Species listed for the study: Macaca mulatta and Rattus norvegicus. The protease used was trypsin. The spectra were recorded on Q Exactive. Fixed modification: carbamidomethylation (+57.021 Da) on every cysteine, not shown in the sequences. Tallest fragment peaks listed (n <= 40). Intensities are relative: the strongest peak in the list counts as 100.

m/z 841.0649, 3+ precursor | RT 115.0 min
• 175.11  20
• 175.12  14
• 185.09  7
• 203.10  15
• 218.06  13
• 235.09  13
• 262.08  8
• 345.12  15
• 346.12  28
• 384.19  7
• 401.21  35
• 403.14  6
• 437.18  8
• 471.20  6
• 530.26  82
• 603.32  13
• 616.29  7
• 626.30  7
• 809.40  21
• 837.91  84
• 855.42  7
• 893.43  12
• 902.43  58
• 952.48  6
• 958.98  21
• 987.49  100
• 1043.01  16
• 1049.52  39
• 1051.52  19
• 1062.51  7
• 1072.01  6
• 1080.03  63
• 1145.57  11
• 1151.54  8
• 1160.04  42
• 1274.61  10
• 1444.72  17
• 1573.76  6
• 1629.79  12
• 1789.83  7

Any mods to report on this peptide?
Negative.

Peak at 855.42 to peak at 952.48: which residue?
Observed difference: 97.06. Matching residue: proline (P). Residue mass: 97.05.

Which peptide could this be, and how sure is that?
TTCGQGLEGPWERPPPLDEPER, 99%

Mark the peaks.
m/z 175.11: a2
m/z 175.12: y1
m/z 185.09: b2-H2O
m/z 203.10: b2
m/z 218.06: int. CG
m/z 262.08: int. TC
m/z 345.12: b3-H2O
m/z 346.12: int. CGQ
m/z 384.19: y3-NH3
m/z 401.21: y3
m/z 403.14: int. CGQG
m/z 530.26: y4
m/z 603.32: y10 2+
m/z 809.40: y13 2+
m/z 837.91: y14 2+
m/z 855.42: y7
m/z 893.43: y15-H2O 2+
m/z 902.43: y15 2+
m/z 952.48: y8
m/z 958.98: y16 2+
m/z 987.49: y17 2+
m/z 1043.01: y18-NH3 2+
m/z 1049.52: y9
m/z 1051.52: y18 2+
m/z 1080.03: y19 2+
m/z 1151.54: y20-NH3 2+
m/z 1160.04: y20 2+